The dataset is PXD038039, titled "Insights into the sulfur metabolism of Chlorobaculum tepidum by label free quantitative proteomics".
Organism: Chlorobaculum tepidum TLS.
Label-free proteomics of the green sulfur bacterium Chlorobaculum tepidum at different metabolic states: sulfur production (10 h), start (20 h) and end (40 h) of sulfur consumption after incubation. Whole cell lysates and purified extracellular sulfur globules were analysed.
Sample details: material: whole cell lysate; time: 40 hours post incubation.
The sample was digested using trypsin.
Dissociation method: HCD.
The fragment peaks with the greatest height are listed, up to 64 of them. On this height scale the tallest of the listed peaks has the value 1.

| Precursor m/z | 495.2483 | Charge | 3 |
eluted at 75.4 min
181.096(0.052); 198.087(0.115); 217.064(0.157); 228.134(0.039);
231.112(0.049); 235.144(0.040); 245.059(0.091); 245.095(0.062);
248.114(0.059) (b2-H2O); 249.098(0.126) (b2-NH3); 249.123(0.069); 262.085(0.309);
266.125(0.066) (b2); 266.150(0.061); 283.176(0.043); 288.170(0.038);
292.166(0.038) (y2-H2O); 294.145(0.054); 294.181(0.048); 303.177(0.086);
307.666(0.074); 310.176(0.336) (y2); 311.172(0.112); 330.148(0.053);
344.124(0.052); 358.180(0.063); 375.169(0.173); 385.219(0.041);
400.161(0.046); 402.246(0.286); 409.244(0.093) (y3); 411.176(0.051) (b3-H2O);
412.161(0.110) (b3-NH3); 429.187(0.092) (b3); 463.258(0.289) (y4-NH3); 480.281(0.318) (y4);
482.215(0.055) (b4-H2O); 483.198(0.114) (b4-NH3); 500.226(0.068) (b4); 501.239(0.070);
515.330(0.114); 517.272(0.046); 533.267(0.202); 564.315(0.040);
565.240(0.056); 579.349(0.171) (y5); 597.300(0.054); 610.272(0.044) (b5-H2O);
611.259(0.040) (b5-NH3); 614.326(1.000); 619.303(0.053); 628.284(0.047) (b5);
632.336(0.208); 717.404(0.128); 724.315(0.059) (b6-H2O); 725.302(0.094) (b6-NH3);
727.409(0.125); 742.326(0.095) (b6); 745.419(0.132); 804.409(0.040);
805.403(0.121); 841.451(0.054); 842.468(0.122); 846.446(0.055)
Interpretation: QHYAQNYVAVYK [99%]
Calculated mass: 1482.7256 Da | Share of listed intensity explained: 33% | Protein match: Peptidase, M16 family (CT1548, Q8KC77) | Location: 464-475 | Precursor neutral mass: 1482.723 Da
Probably mixed in: M[+15.9949]NIPDNLR (2+), giving 262.09 -> b2, 375.17 -> b3, 402.25 -> y3, 517.27 -> y4, 614.33 -> y5, 727.41 -> y6, 841.45 -> y7